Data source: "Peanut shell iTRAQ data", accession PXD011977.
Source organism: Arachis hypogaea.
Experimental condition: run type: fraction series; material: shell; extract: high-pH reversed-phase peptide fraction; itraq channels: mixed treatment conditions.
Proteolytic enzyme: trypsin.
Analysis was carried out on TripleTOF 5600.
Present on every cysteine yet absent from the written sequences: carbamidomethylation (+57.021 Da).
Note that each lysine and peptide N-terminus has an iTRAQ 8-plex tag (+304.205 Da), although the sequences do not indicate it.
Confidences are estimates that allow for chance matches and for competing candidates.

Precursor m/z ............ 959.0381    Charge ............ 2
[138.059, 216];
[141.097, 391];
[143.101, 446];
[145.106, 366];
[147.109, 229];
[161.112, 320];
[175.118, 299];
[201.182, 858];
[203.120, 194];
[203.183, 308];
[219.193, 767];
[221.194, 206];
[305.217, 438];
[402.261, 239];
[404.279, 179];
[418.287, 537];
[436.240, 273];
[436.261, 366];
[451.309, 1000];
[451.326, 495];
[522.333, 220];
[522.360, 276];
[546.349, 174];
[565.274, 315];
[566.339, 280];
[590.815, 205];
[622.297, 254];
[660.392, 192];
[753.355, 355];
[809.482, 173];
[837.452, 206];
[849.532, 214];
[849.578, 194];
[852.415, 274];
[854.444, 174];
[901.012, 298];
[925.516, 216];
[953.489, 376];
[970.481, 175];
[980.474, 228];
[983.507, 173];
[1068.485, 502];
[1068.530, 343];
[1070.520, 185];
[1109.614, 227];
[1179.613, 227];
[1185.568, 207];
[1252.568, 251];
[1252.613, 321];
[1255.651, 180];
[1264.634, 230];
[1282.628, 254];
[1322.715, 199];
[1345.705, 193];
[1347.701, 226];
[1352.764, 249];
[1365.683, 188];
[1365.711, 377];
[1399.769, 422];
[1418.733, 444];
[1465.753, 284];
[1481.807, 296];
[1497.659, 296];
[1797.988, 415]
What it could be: {"MEGMVTDLTLAK": "99%"}
Error: +2.3 ppm
Explained intensity: 20%
Bond coverage: 9 of 11
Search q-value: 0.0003
Measured neutral mass: 1916.062 Da
Interpreted peaks: 436.261: b1, 451.326: y1, 522.360: y2, 753.355: b4, 849.578: y5, 852.415: b5, 953.489: b6, 1068.485: b7, 1264.634: b9-H2O, 1282.628: b9, 1352.764: y10, 1481.807: y11